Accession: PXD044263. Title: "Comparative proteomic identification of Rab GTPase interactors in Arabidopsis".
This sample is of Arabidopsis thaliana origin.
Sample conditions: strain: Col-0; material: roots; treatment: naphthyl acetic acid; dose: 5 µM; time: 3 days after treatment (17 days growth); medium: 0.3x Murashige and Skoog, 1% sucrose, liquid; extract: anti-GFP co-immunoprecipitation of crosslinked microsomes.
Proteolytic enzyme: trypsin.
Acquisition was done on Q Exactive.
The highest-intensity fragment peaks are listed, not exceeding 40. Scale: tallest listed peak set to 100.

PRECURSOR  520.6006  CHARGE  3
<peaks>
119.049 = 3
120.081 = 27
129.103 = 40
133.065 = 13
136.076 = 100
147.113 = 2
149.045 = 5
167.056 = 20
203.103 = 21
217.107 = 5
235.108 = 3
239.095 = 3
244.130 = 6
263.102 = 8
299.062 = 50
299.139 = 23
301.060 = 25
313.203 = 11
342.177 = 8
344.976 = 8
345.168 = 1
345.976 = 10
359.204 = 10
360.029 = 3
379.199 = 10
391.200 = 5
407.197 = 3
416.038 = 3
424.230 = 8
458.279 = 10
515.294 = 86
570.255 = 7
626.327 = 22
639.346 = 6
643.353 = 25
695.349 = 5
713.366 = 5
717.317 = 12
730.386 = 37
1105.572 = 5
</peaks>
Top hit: YYKDFLSQGVRPS (99%)
Modifications: none | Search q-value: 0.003 | Cleavage: one end was not made by the enzyme | Order taken from the database: Y1-K3, F5-L6, G9-V10, P12-S13
Interpreted peaks: {"F immonium": 120.081, "Y immonium": 136.076, "y2": 203.103, "internal DF-CO": 235.108, "internal KD": 244.130, "internal DF": 263.102, "a2": 299.139, "y3-NH3": 342.177, "y3": 359.204, "internal KDF": 391.200, "b6-NH3++": 407.197, "y5": 515.294, "b4": 570.255, "y6-NH3": 626.327, "y6": 643.353, "y7": 730.386, "y10": 1105.572}